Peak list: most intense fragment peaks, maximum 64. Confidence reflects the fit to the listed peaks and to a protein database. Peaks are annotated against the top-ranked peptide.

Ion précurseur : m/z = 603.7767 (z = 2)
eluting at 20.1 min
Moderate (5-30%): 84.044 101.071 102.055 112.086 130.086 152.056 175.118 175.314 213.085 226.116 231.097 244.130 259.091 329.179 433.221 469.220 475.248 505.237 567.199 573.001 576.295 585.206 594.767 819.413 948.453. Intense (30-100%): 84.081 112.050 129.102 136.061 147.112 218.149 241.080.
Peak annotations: y1 +K (147.112); y2 +A (218.149); y4 +EQ (475.248); y5 +T (576.295); y7 +DK (819.413); y8 +E (948.453); b2 +EE (259.091); y1-H2O (129.102); y1-NH3 (130.086); y3-NH3 (329.179); b2-H2O (241.080); a1 (102.055); a2 (231.097); precursor-H2O++ (594.767); Imm-E-H2O (84.044); Imm-K-NH3 (84.081); Imm-Q (101.071)
Best candidate: EEEDKTEQAK
Probability: 99%
Molecular formula: C48H79N13O23
Monoisotopic mass: 1205.5412 Da
Error: -1.9 ppm
Share of listed intensity explained: 67%
Backbone bonds with an ion: 6 of 9
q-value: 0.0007
Protein: Microtubule-associated protein 2 (Map2, P15146)
Protein positions: 768-777
Observed mass: 1205.539 Da
Order taken from the database: D4-K5, E7-Q8

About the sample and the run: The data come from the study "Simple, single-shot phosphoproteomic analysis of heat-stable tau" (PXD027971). Species in the dataset: Macaca mulatta and Rattus norvegicus. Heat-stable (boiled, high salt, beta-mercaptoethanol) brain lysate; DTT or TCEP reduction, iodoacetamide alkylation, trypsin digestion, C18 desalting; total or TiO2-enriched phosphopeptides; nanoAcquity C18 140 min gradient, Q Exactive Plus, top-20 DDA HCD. The digestion used trypsin.